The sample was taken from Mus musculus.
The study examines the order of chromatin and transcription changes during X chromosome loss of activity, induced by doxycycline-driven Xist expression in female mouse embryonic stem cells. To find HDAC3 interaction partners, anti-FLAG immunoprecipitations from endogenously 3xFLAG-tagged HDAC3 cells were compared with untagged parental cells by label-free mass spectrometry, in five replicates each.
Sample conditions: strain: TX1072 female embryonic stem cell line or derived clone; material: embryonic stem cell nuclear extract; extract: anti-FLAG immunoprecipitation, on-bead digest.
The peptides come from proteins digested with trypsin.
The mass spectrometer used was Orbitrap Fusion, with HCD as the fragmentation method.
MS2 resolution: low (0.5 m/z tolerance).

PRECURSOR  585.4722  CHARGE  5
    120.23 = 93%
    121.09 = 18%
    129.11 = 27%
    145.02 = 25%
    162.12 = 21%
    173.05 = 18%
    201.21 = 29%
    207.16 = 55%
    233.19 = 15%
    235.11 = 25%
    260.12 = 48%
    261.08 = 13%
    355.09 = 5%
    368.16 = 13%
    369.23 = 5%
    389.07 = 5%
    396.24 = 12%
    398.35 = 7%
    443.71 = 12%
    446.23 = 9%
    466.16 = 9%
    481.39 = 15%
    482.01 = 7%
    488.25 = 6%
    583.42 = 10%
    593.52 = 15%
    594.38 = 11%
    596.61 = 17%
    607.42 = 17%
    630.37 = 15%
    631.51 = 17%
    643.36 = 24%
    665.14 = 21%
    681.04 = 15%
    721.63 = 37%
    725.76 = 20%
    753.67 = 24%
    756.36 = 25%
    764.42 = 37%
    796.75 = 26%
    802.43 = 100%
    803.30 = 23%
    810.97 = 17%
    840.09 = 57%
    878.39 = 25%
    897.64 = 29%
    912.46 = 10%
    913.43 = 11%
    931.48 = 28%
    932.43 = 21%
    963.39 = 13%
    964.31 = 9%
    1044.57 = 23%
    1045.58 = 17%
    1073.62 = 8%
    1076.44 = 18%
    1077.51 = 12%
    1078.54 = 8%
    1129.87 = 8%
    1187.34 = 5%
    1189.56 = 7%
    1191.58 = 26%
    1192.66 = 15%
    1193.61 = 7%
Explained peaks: {"y2+": 260.12, "y4+": 446.23, "y5+": 583.42, "y8+": 931.48, "y9+": 1044.57, "y10+": 1191.58, "y10++": 596.61, "y12++": 721.63, "y20+++": 802.43, "y21+++": 840.09, "b2+": 235.11, "b8+": 878.39, "y1-H2O+": 129.11, "y8-H2O+": 913.43, "y15-H2O++": 912.46, "a2+": 207.16, "b17+++ or y11++": 665.14, "imm F": 120.23, "y8+ isotope": 932.43, "y9+ isotope": 1045.58, "y10+ isotope": 1192.66}
Ranking: {"FSGDLDDQTCREDLHFLFSNHGEIK": 0.99}
PTMs: none
Mass error: +0.1 ppm
Explained intensity: 51%
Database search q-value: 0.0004
Organism: Mus musculus
Residues the ladder does not order: F1-S2, G3-D4, D6-Q8, T9-D13, L14-H15, F18-N20, G22-E23, I24-K25